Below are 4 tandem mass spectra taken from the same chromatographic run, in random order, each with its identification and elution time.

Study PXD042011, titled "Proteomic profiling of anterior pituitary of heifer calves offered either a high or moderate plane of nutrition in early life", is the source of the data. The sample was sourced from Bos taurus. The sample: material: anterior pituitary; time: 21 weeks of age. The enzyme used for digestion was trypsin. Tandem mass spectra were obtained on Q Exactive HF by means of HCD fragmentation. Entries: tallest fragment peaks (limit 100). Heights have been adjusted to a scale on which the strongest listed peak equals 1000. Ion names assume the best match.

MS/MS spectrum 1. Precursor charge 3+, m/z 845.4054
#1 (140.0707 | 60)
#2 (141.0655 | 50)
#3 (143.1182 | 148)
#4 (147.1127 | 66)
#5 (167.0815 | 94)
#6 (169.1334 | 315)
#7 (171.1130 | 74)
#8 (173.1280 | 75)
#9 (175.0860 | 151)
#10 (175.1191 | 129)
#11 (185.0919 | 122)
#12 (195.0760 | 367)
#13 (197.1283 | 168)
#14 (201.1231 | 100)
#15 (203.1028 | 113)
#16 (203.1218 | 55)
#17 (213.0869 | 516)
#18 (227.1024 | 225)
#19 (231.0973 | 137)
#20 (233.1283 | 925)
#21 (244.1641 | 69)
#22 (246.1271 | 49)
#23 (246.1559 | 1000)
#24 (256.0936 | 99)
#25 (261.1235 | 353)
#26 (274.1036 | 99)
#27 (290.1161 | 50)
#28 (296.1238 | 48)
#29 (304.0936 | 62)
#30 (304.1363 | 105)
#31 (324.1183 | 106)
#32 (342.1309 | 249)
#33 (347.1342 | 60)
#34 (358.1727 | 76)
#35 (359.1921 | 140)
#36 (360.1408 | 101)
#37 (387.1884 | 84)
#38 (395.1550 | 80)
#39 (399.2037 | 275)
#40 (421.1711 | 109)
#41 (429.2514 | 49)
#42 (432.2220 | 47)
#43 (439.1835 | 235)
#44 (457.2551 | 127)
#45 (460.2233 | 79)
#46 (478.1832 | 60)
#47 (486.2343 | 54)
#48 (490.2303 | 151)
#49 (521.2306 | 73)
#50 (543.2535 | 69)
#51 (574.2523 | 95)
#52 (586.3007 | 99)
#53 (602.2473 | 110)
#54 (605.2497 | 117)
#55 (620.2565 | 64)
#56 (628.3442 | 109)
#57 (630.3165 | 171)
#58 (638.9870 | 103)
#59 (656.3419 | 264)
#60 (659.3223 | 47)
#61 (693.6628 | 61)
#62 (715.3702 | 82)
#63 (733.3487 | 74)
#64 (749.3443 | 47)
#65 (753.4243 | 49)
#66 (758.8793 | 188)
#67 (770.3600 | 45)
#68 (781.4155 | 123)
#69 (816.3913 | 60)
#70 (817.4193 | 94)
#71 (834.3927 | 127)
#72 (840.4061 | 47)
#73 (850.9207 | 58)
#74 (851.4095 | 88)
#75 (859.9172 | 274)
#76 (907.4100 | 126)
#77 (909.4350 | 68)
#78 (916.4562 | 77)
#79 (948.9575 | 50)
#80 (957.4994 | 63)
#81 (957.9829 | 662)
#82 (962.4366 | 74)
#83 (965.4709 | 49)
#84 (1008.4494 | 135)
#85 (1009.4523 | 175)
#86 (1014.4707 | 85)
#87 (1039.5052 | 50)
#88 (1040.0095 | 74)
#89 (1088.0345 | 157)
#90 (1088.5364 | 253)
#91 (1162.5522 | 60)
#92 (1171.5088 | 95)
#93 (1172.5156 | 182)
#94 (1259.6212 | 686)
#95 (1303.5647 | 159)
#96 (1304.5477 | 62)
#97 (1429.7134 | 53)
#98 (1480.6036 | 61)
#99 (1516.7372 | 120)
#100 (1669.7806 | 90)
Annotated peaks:
GL-CO internal 143.1182
PS-H2O internal 167.0815
PV-CO internal 169.1334
GL internal 171.1130
SL-CO internal 173.1280
y1 175.1191
PS internal 185.0919
PV internal 197.1283
SL internal 201.1231
a2 203.1028
b2-H2O 213.0869
EP internal 227.1024
b2 231.0973
PY-CO internal 233.1283
y2 246.1559
PY internal 261.1235
b3-H2O 342.1309
W(+15.99)SG internal 347.1342
y6-H2O++ 358.1727
b3 360.1408
PVW(+15.99) internal 399.2037
b4-H2O 439.1835
PVW(+15.99)S internal 486.2343
y4 490.2303
PVW(+15.99)SG internal 543.2535
b5-H2O 602.2473
y5 605.2497
b5 620.2565
y11++ 630.3165
PVW(+15.99)SGL internal 656.3419
PYPVW(+15.99) internal 659.3223
y13++ 715.3702
y6 733.3487
y14++ 758.8793
b7 816.3913
y7 834.3927
y15-H2O++ 850.9207
y15-NH3++ 851.4095
y15++ 859.9172
y17-H2O++ 948.9575
y17++ 957.9829
y8 962.4366
b17++ 965.4709
b18-NH3++ 1014.4707
y18++ 1039.5052
y18++ 13C 1040.0095
y19++ 1088.0345
y19++ 13C 1088.5364
y10 1162.5522
y11 1259.6212
y13 1429.7134
y14 1516.7372
Putative peptide: ETEPYPVW(+15.99)SGLPSLQTKDEDAR
ID confidence: high, 85%
Not ruled out: ETEPYP(+15.99)VWSGLPSLQTKDEDAR, very low, 5%
Localization is not certain.
RT: 67.2 min

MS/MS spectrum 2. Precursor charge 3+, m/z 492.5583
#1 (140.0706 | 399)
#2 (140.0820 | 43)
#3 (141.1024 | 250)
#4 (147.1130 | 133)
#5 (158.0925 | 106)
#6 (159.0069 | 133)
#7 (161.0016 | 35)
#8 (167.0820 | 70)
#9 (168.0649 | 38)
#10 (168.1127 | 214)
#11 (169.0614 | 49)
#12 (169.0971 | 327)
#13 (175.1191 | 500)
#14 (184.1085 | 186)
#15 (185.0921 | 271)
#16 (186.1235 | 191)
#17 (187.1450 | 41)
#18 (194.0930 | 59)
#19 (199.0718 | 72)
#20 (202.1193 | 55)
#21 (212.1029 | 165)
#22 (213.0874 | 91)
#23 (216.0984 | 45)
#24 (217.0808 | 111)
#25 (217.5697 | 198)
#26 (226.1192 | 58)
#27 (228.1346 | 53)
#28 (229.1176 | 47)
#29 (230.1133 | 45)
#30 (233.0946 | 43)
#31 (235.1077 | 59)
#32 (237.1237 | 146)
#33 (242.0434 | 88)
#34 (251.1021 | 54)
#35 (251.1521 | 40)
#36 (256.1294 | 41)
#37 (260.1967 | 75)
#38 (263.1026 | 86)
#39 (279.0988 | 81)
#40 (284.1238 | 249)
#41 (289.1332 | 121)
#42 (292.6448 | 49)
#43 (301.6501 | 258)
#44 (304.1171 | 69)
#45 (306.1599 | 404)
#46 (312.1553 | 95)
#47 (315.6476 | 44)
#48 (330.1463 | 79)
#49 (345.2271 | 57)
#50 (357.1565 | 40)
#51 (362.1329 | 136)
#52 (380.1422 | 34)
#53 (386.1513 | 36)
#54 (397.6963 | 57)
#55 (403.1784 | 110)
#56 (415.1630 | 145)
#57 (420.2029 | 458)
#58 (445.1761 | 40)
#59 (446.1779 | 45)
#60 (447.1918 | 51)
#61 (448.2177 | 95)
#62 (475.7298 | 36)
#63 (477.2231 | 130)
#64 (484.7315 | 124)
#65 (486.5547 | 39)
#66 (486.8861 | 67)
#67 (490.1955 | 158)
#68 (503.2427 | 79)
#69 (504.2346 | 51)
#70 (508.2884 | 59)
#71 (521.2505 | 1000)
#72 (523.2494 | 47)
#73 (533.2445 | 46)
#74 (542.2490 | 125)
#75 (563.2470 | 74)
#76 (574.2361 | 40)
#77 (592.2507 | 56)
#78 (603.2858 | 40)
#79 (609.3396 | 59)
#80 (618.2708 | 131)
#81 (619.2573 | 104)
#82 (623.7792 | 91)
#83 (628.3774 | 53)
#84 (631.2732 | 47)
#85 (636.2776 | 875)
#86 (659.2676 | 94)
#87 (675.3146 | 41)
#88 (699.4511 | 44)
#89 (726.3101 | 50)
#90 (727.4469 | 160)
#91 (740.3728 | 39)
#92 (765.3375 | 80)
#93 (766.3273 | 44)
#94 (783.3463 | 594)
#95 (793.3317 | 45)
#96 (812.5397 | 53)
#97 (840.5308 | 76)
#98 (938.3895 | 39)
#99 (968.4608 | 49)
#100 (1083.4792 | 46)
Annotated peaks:
y1-NH3 158.0925
y1 175.1191
DT-H2O internal 199.0718
a2 202.1193
b2-H2O 212.1029
b2-NH3 213.0874
TN internal 216.0984
DT internal 217.0808
b2 230.1133
FD-CO internal 235.1077
YD-CO internal 251.1021
FD internal 263.1026
YD internal 279.0988
y2-NH3 289.1332
y2 306.1599
y3-NH3 403.1784
y3 420.2029
DK(+57.02)F internal 448.2177
y7-H2O++ 475.7298
y7++ 484.7315
prec-H2O+++ 486.5547
prec-NH3+++ 486.8861
b4-H2O 490.1955
y4-H2O 503.2427
y4 521.2505
y8-H2O++ 533.2445
y8++ 542.2490
DK(+57.02)FD internal 563.2470
y5-H2O 618.2708
y5-NH3 619.2573
y9++ 623.7792
y5 636.2776
b5-H2O 675.3146
y6-H2O 765.3375
y6 783.3463
b7-NH3 938.3895
y7 968.4608
Putative peptide: QTYDK(+57.02)FDTNMR
ID confidence: high, 90%
Not ruled out: n/a
RT: 22.7 min

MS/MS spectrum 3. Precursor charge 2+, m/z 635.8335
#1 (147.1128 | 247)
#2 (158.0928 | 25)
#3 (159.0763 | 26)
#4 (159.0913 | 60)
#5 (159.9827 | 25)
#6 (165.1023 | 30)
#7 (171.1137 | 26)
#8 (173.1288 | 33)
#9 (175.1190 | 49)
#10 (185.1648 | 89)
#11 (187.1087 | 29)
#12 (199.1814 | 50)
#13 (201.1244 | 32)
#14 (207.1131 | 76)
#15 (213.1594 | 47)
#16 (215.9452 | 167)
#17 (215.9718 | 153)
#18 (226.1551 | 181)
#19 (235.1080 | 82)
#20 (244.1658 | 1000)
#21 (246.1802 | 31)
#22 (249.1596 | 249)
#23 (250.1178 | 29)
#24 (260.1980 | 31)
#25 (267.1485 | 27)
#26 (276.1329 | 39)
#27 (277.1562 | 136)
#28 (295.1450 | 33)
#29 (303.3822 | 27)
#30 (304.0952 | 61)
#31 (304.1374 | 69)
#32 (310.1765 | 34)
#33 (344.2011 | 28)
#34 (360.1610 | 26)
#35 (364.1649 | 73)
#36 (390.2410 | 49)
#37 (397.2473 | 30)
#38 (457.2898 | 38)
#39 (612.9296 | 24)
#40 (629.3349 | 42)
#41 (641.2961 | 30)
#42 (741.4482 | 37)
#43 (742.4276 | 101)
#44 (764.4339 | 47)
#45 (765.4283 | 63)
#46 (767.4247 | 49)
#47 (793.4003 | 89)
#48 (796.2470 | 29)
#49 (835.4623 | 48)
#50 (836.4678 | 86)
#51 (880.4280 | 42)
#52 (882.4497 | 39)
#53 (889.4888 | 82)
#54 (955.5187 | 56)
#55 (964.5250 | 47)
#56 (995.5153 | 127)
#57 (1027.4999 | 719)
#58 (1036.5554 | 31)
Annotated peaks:
y1 147.1128
a2 207.1131
y2-H2O 226.1551
b2 235.1080
y2 244.1658
FF-CO internal 267.1485
FF internal 295.1450
b3-H2O 364.1649
y5 629.3349
y6 742.4276
y7 889.4888
b8 1027.4999
y8 1036.5554
Putative peptide: FSFFLNRDPK
ID confidence: very high, 99%
Not ruled out: n/a
RT: 77.6 min

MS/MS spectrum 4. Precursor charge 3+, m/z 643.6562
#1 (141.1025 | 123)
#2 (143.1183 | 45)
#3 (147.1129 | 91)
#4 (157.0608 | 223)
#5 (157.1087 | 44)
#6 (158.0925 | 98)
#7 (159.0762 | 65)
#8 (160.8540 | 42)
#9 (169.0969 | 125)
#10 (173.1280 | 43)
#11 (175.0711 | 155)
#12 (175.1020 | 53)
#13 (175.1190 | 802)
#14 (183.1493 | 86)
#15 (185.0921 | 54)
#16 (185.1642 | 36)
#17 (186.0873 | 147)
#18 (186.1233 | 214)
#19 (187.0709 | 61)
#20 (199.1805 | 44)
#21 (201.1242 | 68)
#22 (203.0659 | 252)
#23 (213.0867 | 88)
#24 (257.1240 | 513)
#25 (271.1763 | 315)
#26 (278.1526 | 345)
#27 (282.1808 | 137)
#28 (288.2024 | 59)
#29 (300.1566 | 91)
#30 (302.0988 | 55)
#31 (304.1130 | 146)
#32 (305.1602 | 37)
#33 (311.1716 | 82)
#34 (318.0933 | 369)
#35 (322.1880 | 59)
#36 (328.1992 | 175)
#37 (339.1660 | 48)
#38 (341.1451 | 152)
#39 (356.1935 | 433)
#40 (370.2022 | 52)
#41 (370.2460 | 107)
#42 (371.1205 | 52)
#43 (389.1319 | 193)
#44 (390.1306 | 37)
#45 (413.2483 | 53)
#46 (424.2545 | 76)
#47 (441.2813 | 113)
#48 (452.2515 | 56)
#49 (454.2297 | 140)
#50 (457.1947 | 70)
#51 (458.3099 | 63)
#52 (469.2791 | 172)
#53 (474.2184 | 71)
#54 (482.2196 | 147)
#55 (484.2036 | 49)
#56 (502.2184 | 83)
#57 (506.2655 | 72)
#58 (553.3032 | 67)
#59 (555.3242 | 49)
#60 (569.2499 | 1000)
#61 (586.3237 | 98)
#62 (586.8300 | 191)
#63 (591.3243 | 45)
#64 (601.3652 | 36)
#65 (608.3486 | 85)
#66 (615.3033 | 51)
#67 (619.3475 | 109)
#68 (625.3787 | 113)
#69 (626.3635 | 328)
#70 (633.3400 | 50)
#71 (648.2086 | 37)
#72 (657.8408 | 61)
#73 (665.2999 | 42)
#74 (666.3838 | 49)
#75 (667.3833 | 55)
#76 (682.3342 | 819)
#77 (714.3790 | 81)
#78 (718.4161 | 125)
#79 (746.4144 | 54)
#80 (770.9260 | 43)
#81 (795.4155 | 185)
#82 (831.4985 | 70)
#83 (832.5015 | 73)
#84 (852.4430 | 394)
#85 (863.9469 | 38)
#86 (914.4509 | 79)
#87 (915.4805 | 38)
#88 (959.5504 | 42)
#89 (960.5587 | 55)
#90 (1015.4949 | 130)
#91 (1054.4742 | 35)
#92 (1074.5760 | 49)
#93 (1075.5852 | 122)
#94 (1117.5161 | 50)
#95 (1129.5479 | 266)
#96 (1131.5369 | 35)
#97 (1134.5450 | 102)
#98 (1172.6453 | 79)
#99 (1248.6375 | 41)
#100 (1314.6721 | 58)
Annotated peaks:
y1-H2O 157.1087
y1-NH3 158.0925
DA-CO internal 159.0762
LS-CO internal 173.1280
a2 175.0711
y1 175.1190
DA internal 187.0709
LS internal 201.1242
b2 203.0659
DAL internal 300.1566
DDA internal 302.0988
y2-NH3 305.1602
b3 318.0933
y2 322.1880
b4-H2O 371.1205
b4 389.1319
LK(+57.02)N internal 413.2483
a5 474.2184
y3 482.2196
b5-H2O 484.2036
b5 502.2184
y4 569.2499
b6 615.3033
y10++ 657.8408
y5-NH3 665.2999
y5 682.3342
y11++ 714.3790
y12++ 770.9260
y6 795.4155
y7 852.4430
y14++ 863.9469
b8 914.4509
y8 1015.4949
b10-NH3 1117.5161
y9 1129.5479
b10 1134.5450
y10 1314.6721
Putative peptide: SDDALLK(+57.02)NYGLLSC(+57.02)FR
ID confidence: high, 90%
Not ruled out: n/a
RT: 77.7 min